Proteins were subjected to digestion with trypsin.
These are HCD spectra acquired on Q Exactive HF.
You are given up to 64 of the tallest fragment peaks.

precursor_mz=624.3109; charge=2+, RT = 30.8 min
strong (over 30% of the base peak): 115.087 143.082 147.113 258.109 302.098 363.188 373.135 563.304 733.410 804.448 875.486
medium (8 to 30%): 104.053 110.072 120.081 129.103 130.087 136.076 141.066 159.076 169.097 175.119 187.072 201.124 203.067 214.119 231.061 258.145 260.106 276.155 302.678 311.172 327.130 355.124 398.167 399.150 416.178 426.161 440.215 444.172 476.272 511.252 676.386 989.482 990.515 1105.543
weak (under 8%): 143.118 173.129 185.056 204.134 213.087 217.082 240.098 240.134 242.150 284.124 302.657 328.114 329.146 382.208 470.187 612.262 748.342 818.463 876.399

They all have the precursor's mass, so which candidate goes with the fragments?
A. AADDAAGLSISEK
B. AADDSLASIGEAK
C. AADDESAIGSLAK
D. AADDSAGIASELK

Candidate A.

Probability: 0.99
Peak labels: [(115.087, "a2"), (129.103, "y1-H2O"), (130.087, "y1-NH3"), (143.082, "b2"), (147.113, "y1"), (159.076, "internal AD-CO"), (173.129, "internal LS-CO"), (187.072, "internal AD"), (201.124, "internal LS"), (203.067, "internal DD-CO"), (217.082, "internal SE"), (231.061, "internal DD"), (240.098, "b3-H2O"), (242.150, "internal AGL"), (258.109, "b3"), (258.145, "y2-H2O"), (276.155, "y2"), (302.098, "internal ADD"), (355.124, "b4-H2O"), (363.188, "y3"), (373.135, "b4"), (416.178, "a5"), (426.161, "b5-H2O"), (444.172, "b5"), (476.272, "y4"), (563.304, "y5"), (676.386, "y6"), (733.410, "y7"), (804.448, "y8"), (875.486, "y9"), (990.515, "y10"), (1105.543, "y11")]